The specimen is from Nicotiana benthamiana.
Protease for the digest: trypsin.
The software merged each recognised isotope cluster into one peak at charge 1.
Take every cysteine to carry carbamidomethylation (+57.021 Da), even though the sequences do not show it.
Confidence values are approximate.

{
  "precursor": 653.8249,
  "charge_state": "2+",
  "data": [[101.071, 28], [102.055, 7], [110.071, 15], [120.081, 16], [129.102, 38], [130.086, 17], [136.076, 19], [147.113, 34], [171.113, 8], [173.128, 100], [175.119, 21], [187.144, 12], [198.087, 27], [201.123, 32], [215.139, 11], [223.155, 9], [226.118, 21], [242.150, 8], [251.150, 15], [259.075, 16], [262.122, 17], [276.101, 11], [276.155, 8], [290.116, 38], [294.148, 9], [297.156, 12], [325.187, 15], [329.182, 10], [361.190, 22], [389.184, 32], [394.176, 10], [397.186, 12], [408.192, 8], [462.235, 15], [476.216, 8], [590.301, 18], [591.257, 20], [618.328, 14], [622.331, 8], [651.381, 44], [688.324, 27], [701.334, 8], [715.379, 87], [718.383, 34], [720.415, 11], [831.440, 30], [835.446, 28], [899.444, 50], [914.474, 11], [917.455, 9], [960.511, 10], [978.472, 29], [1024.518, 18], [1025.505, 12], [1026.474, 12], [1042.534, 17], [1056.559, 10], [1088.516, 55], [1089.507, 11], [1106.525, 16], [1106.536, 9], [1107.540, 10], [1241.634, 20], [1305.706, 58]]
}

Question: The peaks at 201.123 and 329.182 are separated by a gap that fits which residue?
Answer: The spacing comes out at 128.059. That corresponds to glutamine (Q), residue mass 128.059.

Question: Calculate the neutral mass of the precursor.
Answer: Subtract 1.00728 from the m/z and multiply the result by 2: 1305.635 Da.

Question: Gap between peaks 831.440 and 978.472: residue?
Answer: The two peaks differ by 147.032; this matches methionine (M) with oxidation, residue mass 147.035.

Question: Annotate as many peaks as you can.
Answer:
* 147.113 = y1
* 276.155 = y2
* 462.235 = y3
* 831.440 = y6
* 978.472 = y7
* 1106.525 = y8
* 201.123 = b2
* 329.182 = b3
* 476.216 = b4
* 129.102 = y1-H2O
* 130.086 = y1-NH3
* 914.474 = y7-CH4SO
* 1042.534 = y8-CH4SO
* 1088.516 = y8-H2O
* 1089.507 = y8-NH3
* 173.128 = a2
* 389.184 = internal IQM[+15.9949]
* 101.071 = imm. Q
* 102.055 = imm. E

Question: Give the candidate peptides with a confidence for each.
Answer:
1. SIQM[+15.9949]IQQWEK | 99%

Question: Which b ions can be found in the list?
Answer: b2, b3 and b4.

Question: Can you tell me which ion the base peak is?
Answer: m/z: 173.128 | Ion: a2 | Description: the first 2 residues (SI), charge 1+, minus CO